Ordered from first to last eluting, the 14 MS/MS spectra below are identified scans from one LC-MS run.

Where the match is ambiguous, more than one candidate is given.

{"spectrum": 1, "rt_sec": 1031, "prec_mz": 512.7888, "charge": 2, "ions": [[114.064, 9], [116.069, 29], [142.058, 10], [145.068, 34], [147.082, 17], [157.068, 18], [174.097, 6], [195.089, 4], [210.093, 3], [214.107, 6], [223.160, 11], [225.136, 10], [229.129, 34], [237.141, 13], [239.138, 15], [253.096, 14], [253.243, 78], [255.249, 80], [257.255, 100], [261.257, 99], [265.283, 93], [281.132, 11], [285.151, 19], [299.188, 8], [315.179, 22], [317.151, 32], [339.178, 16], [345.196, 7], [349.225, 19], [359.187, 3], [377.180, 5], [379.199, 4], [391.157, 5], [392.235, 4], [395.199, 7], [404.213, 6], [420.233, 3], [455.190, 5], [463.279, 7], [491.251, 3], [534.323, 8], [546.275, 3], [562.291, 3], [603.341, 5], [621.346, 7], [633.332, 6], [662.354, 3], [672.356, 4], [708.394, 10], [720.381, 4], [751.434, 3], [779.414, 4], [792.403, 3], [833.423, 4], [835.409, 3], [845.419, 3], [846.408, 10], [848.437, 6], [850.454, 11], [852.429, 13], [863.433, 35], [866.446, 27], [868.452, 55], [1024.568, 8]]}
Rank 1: [TMTpro]-SAASSAAR (highly likely)
Peak annotations: 229.129 -> y2-NH3, 463.279 -> b2, 491.251 -> y5, 534.323 -> b3, 562.291 -> y6, 603.341 -> b4-H2O, 621.346 -> b4, 633.332 -> y7, 708.394 -> b5, 779.414 -> b6, 850.454 -> b7, 1024.568 -> parent

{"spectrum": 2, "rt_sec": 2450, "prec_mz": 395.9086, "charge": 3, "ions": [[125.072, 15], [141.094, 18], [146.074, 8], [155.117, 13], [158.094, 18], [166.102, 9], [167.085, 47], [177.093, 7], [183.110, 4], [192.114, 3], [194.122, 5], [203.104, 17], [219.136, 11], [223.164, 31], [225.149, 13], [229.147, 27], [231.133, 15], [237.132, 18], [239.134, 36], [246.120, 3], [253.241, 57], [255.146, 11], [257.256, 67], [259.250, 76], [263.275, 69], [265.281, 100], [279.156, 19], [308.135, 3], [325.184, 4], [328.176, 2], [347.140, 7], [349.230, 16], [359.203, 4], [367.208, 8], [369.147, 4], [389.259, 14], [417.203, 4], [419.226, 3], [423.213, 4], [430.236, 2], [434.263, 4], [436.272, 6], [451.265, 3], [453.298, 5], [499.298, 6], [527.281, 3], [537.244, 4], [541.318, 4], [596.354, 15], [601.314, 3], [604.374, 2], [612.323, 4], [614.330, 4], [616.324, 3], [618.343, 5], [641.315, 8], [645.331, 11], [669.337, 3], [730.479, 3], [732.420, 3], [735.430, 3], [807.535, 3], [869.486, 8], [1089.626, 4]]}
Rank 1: [TMTpro]-ERPNLPR (highly likely)
Peak annotations: 158.094 -> y1-NH3, 255.146 -> y2-NH3, 434.263 -> b1, 499.298 -> y4, 596.354 -> y5, 735.430 -> y6-NH3

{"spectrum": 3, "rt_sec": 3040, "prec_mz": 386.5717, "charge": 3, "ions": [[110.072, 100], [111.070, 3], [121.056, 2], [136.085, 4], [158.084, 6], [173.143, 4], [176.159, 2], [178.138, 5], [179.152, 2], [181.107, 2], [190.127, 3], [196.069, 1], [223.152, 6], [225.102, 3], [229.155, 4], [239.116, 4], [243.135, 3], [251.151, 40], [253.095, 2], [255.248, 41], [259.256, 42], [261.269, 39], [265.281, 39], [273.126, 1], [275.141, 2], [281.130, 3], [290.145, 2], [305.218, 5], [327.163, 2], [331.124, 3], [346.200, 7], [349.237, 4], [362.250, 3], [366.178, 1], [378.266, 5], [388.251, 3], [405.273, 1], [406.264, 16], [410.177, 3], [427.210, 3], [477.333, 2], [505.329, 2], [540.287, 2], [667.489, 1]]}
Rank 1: [TMTpro]-TVILHDR (highly likely)
Peak annotations: 110.072 -> immonium H, 290.145 -> y2, 366.178 -> int LHD, 378.266 -> a1, 406.264 -> b1, 410.177 -> y3-NH3, 477.333 -> a2, 505.329 -> b2, 540.287 -> y4

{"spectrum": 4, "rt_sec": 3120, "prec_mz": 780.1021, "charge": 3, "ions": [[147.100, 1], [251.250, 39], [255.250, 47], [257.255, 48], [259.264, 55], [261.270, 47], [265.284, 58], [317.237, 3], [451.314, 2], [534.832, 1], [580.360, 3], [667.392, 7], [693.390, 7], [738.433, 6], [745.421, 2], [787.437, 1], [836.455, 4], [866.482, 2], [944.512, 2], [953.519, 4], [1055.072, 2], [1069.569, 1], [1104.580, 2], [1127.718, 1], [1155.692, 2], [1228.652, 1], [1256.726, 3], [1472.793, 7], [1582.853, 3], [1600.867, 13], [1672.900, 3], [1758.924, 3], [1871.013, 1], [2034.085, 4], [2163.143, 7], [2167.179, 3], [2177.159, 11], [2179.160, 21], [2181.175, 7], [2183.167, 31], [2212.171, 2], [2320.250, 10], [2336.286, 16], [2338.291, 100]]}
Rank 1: [TMTpro]-K[TMTpro]TETSTESQASEK[TMTpro] (highly likely)
Peak annotations: 451.314 -> y1, 534.832 -> b4^2, 580.360 -> y2, 667.392 -> y3, 693.390 -> b7^2, 738.433 -> y4, 836.455 -> b10^2, 866.482 -> y5, 944.512 -> b12^2, 953.519 -> y6, 1155.692 -> b5, 1256.726 -> b6, 1472.793 -> b8, 1582.853 -> b9-H2O, 1600.867 -> b9, 1758.924 -> b11, 2338.291 -> parent

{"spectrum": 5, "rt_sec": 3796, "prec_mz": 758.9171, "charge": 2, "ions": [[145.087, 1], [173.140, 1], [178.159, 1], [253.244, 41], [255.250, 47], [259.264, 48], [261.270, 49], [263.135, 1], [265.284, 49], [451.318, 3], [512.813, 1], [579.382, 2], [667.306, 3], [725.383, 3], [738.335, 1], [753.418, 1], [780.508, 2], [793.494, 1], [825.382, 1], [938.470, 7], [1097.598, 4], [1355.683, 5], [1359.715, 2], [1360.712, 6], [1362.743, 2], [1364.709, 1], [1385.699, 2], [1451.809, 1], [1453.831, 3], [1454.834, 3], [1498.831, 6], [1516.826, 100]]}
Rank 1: [TMTpro]-DSC[Carbamidomethyl]ASLQK[TMTpro] (highly likely)
Peak annotations: 451.318 -> y1, 579.382 -> y2, 667.306 -> b3, 738.335 -> b4, 825.382 -> b5, 938.470 -> b6, 1097.598 -> y7, 1516.826 -> parent

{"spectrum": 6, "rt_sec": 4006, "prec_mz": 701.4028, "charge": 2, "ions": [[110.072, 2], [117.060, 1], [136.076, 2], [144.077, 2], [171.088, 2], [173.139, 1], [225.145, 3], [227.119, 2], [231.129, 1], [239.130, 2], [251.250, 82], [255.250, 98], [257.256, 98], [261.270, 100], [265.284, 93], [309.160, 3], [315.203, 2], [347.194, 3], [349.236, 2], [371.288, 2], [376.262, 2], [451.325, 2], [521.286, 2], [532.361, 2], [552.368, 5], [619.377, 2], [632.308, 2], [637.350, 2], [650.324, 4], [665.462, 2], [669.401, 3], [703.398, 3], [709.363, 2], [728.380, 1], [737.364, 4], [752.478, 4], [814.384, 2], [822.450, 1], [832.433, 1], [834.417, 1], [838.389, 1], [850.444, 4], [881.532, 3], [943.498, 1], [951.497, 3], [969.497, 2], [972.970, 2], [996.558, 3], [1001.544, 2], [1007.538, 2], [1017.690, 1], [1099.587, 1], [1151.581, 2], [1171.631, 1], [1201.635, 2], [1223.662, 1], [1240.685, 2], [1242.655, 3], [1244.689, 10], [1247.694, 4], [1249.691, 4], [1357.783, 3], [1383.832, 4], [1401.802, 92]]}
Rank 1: [TMTpro]-TDESLTK[TMTpro] (highly likely)
Peak annotations: 451.325 -> y1, 521.286 -> b2, 552.368 -> y2, 650.324 -> b3, 665.462 -> y3, 737.364 -> b4, 752.478 -> y4, 822.450 -> a5, 832.433 -> b5-H2O, 850.444 -> b5, 881.532 -> y5, 951.497 -> b6, 996.558 -> y6, 1401.802 -> parent

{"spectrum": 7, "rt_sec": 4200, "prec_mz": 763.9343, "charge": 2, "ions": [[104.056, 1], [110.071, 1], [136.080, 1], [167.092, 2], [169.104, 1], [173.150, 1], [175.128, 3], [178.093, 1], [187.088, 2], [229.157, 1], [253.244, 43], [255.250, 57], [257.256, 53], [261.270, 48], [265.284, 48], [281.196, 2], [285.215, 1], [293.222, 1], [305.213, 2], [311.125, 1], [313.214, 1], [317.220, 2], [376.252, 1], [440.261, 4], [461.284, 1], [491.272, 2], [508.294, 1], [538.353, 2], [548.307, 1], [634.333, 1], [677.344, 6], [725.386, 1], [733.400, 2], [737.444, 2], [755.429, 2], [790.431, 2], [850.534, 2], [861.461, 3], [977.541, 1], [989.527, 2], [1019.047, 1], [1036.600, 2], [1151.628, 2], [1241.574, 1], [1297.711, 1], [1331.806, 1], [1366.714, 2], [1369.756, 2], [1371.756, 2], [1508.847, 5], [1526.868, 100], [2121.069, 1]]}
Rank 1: [TMTpro]-ADADLAQSK[TMTpro] (highly likely)
Peak annotations: 305.213 -> whole tag, 376.252 -> b1, 491.272 -> b2, 538.353 -> y2, 677.344 -> b4, 737.444 -> y4, 755.429 -> parent-NH3^2, 790.431 -> b5, 850.534 -> y5, 861.461 -> b6, 989.527 -> b7, 1036.600 -> y7, 1151.628 -> y8, 1526.868 -> parent

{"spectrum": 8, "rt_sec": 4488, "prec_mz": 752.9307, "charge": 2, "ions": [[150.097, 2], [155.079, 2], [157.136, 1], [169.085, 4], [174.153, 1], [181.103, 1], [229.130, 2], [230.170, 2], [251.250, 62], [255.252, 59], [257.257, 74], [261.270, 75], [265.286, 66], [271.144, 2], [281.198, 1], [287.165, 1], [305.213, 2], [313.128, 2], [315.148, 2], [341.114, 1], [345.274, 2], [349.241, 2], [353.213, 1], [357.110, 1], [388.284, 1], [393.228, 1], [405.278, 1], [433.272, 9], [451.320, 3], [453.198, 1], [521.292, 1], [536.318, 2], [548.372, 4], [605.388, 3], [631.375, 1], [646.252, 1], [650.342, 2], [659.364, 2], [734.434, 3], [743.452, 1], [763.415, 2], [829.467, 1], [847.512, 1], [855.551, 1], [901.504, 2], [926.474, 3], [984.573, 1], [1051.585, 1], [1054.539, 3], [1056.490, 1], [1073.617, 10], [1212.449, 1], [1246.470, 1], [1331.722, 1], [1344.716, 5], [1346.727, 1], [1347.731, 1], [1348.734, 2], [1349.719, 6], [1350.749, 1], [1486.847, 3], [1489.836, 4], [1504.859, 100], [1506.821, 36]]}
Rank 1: [TMTpro]-ESELYQK[TMTpro] (highly likely)
Peak annotations: 305.213 -> whole tag, 451.320 -> y1, 521.292 -> b2, 650.342 -> b3, 763.415 -> b4, 926.474 -> b5, 984.573 -> y5, 1054.539 -> b6, 1504.859 -> parent

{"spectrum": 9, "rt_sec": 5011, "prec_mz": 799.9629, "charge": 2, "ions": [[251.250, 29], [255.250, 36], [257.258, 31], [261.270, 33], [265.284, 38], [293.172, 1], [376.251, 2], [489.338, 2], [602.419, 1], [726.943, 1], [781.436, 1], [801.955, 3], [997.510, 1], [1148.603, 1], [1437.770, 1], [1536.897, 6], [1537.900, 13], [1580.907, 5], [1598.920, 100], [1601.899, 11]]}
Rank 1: [TMTpro]-AILSESENK[TMTpro] (highly likely)
Peak annotations: 376.251 -> b1, 489.338 -> b2, 602.419 -> b3, 781.436 -> y4, 997.510 -> y6, 1148.603 -> b8, 1598.920 -> parent

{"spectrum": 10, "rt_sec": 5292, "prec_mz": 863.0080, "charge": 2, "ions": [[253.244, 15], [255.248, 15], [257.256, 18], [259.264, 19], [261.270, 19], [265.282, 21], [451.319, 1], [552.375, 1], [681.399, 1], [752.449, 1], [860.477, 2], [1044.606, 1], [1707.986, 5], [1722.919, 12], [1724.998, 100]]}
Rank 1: [TMTpro]-GLQEQIAETK[TMTpro] (highly likely)
Peak annotations: 451.319 -> y1, 552.375 -> y2, 681.399 -> y3, 752.449 -> y4, 860.477 -> b5, 1044.606 -> b7, 1724.998 -> parent

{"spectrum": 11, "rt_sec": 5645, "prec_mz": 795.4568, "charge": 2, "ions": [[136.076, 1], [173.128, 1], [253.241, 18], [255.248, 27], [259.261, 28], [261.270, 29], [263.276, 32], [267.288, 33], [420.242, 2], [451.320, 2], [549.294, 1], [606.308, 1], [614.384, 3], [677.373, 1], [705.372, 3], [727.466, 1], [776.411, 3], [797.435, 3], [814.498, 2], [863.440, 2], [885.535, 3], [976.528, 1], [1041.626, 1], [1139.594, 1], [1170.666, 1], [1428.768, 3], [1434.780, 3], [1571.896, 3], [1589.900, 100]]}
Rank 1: [TMTpro]-DEGVASLYK[TMTpro] (highly likely)
Peak annotations: 136.076 -> immonium Y, 420.242 -> b1, 451.320 -> y1, 606.308 -> b3, 614.384 -> y2, 705.372 -> b4, 727.466 -> y3, 776.411 -> b5, 814.498 -> y4, 863.440 -> b6, 885.535 -> y5, 976.528 -> b7, 1041.626 -> y7, 1139.594 -> b8, 1170.666 -> y8, 1589.900 -> parent

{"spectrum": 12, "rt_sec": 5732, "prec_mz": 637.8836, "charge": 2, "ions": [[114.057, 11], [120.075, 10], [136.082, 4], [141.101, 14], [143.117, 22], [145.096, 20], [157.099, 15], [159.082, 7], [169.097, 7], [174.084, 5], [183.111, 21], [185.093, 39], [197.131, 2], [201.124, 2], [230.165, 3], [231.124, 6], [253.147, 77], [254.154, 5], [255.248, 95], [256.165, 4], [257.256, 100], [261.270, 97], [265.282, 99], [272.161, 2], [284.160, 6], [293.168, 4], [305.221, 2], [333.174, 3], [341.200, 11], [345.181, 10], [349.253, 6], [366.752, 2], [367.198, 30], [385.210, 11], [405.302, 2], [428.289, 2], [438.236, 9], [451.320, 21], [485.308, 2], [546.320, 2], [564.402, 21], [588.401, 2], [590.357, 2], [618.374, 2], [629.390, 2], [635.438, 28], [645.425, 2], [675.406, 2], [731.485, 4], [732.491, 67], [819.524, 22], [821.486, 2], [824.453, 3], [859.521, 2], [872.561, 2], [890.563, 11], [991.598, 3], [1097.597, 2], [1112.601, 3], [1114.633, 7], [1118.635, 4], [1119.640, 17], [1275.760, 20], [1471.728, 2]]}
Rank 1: [Acetyl]-AAVTASPALK[TMTpro] (almost certain)
Peak annotations: 114.057 -> b1, 157.099 -> a2, 185.093 -> b2, 256.165 -> a3, 272.161 -> int AVT, 284.160 -> b3, 367.198 -> b4-H2O, 385.210 -> b4, 438.236 -> b5-H2O, 451.320 -> y1, 564.402 -> y2, 635.438 -> y3, 732.491 -> y4, 819.524 -> y5, 824.453 -> b9, 872.561 -> y6-H2O, 890.563 -> y6, 991.598 -> y7

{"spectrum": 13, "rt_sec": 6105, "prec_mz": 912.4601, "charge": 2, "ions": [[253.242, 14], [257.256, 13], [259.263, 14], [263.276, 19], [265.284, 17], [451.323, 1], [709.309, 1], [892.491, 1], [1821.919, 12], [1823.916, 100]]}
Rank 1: [TMTpro]-C[Carbamidomethyl]EDLEC[Carbamidomethyl]YVK[TMTpro] (highly likely)
Peak annotations: 451.323 -> y1, 709.309 -> b3, 1823.916 -> parent

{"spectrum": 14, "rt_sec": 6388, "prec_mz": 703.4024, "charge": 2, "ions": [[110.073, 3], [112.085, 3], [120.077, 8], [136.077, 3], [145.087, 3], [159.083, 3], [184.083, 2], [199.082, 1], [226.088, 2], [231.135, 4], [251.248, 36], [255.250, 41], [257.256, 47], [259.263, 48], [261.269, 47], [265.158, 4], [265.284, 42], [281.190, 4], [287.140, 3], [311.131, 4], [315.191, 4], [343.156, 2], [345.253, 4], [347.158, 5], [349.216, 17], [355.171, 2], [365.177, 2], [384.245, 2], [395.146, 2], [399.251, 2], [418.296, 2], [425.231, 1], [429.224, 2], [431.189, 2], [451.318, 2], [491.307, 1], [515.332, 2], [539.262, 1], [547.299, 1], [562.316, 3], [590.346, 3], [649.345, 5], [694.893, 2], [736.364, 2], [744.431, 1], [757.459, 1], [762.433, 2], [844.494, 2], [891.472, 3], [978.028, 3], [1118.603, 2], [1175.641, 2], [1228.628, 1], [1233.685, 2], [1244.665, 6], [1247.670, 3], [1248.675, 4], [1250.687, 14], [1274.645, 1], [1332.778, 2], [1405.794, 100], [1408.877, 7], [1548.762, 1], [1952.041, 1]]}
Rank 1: [TMTpro]-EQSLENLIR (highly likely)
Peak annotations: 515.332 -> y4, 562.316 -> b2, 649.345 -> b3, 694.893 -> parent-NH3^2, 744.431 -> b4-H2O, 757.459 -> y6, 762.433 -> b4, 844.494 -> y7, 891.472 -> b5, 1118.603 -> b7, 1405.794 -> parent

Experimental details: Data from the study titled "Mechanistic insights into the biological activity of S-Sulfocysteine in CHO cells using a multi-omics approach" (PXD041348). Source species: Cricetulus griseus. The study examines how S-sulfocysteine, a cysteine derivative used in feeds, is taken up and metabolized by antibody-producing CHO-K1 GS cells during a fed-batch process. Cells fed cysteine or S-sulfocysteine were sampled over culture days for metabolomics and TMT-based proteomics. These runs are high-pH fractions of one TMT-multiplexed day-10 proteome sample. The sample: run type: fraction series; strain: CHO-K1 GS; material: cells; extract: tryptic peptides, high pH reversed-phase fraction; fraction: fraction 2. The proteins had been digested by trypsin. MS/MS acquired on timsTOF Pro.